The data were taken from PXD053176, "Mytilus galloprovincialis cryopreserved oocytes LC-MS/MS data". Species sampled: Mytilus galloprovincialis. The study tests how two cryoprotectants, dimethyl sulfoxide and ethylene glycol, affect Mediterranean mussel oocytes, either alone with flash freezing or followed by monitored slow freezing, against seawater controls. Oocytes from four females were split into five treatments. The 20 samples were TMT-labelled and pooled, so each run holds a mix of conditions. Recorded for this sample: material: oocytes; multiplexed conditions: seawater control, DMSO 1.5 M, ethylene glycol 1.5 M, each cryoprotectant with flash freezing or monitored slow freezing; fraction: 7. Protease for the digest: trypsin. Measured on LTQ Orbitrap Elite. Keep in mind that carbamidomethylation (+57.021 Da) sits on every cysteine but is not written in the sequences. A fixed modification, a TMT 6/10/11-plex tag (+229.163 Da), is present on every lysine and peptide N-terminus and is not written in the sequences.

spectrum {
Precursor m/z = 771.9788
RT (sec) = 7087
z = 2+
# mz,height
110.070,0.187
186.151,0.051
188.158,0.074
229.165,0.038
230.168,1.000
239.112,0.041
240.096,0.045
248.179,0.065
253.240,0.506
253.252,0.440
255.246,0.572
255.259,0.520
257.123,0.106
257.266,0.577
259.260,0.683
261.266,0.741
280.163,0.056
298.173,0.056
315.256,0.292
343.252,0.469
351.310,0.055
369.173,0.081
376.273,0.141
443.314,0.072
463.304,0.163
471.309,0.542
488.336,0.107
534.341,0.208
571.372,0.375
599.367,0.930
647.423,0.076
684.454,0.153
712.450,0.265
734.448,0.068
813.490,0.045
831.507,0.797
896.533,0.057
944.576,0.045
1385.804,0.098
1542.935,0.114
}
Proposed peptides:
1. LQQIPSIASK	0.99
Modified residues: only the fixed ones
Theoretical neutral mass: 1541.9547 Da
Error: -7.5 ppm
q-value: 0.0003
Neutral mass: 1541.943 Da
Order not shown by the fragments: P5-S6
Assignments:
  230.168 whole tag
  257.123 internal QQ
  280.163 internal IPS-H2O
  298.173 internal IPS
  315.256 a_1
  343.252 b_1
  376.273 y_1
  443.314 a_2
  463.304 y_2
  471.309 b_2
  534.341 y_3
  571.372 a_3
  599.367 b_3
  647.423 y_4
  684.454 a_4
  712.450 b_4
  813.490 y_6-H2O
  831.507 y_6
  896.533 b_6